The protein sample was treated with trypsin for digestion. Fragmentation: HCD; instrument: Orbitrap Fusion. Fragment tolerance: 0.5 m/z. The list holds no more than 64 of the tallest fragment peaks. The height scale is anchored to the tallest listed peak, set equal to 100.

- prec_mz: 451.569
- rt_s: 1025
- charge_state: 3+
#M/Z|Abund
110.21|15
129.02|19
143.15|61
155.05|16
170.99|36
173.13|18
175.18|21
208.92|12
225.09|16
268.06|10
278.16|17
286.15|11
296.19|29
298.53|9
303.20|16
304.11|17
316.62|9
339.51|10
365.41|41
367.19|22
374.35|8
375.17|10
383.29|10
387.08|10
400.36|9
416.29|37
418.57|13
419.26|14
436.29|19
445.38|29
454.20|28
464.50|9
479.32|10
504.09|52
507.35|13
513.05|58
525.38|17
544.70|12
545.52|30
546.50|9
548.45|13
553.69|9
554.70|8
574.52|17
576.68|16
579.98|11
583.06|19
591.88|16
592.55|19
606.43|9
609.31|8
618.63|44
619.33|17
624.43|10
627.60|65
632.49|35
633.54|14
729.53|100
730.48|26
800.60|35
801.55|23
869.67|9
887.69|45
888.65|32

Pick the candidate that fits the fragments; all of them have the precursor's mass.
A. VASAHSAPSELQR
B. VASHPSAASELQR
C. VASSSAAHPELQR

Pick A, VASAHSAPSELQR.

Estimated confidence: 99%
Fragment matches: {"110.21": "H immonium", "143.15": "a2", "175.18": "y1", "208.92": "y3++", "303.20": "y2", "365.41": "y6++", "416.29": "y3", "513.05": "y9++", "545.52": "y4", "546.50": "y4 13C", "548.45": "y10++", "591.88": "y11++", "624.43": "b7", "627.60": "y12++", "632.49": "y5", "633.54": "y5 13C", "729.53": "y6", "730.48": "y6 13C", "800.60": "y7", "801.55": "y7 13C", "887.69": "y8", "888.65": "y8 13C"}